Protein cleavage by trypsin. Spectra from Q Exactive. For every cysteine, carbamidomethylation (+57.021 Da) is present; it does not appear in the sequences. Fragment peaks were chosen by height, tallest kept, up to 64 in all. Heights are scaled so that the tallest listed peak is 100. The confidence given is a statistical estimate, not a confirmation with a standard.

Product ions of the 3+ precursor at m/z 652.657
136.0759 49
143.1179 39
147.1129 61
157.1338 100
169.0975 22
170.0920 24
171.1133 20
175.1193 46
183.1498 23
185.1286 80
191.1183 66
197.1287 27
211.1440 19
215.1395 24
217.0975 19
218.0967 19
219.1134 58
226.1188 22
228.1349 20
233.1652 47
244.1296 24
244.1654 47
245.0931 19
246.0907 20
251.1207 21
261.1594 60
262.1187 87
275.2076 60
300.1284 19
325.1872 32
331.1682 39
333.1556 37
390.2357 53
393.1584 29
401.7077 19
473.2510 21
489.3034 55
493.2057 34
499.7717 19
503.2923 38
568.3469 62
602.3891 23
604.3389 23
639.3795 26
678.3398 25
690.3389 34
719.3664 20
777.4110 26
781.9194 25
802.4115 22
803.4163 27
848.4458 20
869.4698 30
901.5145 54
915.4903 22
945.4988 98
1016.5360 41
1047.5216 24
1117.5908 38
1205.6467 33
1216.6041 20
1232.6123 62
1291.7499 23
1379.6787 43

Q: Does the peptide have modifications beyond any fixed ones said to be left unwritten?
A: Negative.

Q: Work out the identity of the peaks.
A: 147.11 [y1+ +K] | 275.21 [y2+ +K] | 390.24 [y3+ +D] | 489.30 [y4+ +V] | 602.39 [y5+ +I] | 901.51 [y8+ +GNQ] | 1016.54 [y9+ +D] | 1117.59 [y10+ +T] | 1232.61 [y11+ +D] | 1379.68 [y12+ +F] | 690.34 [y12++] | 185.13 [b2+ +IA] | 499.77 [y9-H2O++] | 157.13 [a2+] | 300.13 [int. GNQ] | 333.16 [int. AFN] | 393.16 [int. FNM]

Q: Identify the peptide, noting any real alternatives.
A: IAFNMFDTDGNQIVDKK, 99%

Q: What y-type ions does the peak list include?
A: y1, y2, y3, y4, y5, y8, y9, y10, y11 and y12.

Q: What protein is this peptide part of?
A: EF-hand domain-containing protein (DPMN_106686, A0A9D4K5L5), residues 27 to 43.